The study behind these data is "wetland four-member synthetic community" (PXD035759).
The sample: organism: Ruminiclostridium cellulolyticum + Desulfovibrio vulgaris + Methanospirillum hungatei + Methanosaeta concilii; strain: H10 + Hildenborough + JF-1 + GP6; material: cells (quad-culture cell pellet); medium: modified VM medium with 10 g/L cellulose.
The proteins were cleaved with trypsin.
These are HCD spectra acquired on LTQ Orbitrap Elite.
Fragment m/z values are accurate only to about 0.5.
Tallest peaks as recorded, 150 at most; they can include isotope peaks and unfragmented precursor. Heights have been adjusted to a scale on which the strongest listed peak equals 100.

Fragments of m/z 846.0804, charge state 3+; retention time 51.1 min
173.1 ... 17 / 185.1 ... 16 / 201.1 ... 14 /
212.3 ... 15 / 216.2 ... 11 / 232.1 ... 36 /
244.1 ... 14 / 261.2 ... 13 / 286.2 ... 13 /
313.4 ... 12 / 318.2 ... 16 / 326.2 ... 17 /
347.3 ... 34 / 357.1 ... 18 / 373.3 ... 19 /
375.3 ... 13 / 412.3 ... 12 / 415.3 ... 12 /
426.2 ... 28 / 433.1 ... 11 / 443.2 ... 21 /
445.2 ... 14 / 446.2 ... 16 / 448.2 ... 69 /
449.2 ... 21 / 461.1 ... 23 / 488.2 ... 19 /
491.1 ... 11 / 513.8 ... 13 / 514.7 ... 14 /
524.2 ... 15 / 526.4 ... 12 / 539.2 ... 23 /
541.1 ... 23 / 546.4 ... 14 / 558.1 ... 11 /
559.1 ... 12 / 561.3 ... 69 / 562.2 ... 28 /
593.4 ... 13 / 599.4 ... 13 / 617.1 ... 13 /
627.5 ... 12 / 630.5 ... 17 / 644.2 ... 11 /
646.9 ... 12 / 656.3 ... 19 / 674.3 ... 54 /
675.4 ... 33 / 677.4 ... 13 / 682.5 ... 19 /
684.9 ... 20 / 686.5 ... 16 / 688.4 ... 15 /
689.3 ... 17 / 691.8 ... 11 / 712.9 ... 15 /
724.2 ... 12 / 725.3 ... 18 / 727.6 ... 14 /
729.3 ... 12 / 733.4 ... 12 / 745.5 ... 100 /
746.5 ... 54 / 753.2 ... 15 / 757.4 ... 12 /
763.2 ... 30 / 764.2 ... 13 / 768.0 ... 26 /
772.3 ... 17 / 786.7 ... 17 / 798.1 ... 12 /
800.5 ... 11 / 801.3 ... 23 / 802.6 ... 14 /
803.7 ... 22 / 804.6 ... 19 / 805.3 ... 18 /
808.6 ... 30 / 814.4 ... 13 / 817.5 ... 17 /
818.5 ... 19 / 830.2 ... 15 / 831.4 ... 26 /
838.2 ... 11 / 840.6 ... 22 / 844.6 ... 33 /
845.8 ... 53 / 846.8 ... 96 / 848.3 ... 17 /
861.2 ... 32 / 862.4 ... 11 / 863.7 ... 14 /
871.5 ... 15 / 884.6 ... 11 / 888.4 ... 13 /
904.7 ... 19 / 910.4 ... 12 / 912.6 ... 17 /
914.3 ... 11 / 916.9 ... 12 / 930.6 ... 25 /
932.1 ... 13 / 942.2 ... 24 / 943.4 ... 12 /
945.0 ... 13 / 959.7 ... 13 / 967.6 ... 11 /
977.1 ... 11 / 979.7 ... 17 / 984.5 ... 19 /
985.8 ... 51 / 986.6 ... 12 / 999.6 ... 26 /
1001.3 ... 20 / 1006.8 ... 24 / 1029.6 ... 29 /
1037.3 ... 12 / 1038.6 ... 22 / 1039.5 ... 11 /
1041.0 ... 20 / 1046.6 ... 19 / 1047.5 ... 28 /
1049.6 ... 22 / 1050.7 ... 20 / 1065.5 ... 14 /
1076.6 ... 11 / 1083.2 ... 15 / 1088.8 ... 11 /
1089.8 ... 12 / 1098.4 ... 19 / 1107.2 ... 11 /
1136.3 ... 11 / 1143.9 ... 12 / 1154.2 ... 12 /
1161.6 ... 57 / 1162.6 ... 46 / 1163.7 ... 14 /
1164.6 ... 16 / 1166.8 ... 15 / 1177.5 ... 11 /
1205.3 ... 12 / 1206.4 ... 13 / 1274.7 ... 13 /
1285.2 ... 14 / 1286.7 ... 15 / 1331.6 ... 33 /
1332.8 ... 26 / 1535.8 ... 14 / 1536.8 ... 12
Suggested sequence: EMLSPTSAIAGM(ox)GLDSDVALITDGR
Confidence: secure
Not ruled out: none close
Modifications: oxidation on M12
Molecular formula: C105H178N28O40S2
Cleavages seen: 16 of 24
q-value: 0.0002
Protein: Dihydroxy-acid dehydratase (ilvD, B8I5A9)
Residues: 442-466
Protein's organism: Ruminiclostridium cellulolyticum
Residues whose order the peaks leave open: E1-M2, L3-S4, P5-A8, G11-M12, D17-V18, G24-R25
Fragment matches: 232.1 -> y2, 347.3 -> y3, 448.2 -> y4, 561.3 -> y5, 674.3 -> y6, 745.5 -> y7, 959.7 -> y9, 1046.6 -> y10, 1161.6 -> y11, 1274.7 -> y12, 1331.6 -> y13, 1535.8 -> y15, 1038.6 -> y21++, 261.2 -> b2, 461.1 -> b4, 817.5 -> b8, 930.6 -> b9, 688.4 -> b14++, 932.1 -> b19++, 449.2 -> y4 isotope, 562.2 -> y5 isotope, 1162.6 -> y11 isotope, 1332.8 -> y13 isotope, 1536.8 -> y15 isotope